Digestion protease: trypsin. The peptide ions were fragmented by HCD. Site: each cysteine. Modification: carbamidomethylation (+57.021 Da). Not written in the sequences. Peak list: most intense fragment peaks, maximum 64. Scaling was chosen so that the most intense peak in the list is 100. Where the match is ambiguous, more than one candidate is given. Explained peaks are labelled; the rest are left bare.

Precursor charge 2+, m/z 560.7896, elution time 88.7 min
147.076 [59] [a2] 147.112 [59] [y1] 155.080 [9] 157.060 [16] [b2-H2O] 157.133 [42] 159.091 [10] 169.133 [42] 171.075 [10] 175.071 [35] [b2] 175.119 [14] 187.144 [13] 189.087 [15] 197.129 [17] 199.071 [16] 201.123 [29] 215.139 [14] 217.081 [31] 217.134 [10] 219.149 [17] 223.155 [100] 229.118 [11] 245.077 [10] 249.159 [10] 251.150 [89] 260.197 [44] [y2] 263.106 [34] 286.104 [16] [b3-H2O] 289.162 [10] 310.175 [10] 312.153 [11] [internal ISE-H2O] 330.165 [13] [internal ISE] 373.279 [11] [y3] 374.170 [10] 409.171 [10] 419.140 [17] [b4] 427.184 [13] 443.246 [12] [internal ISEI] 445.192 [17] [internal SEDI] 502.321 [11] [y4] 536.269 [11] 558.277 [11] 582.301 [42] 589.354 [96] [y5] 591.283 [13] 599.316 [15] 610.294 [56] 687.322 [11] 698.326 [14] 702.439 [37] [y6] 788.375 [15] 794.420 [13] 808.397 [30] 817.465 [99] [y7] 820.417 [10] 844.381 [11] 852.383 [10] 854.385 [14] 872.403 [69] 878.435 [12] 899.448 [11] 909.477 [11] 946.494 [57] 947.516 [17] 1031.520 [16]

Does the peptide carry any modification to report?
No.

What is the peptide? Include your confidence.
SSEDISEIIK, probability 0.99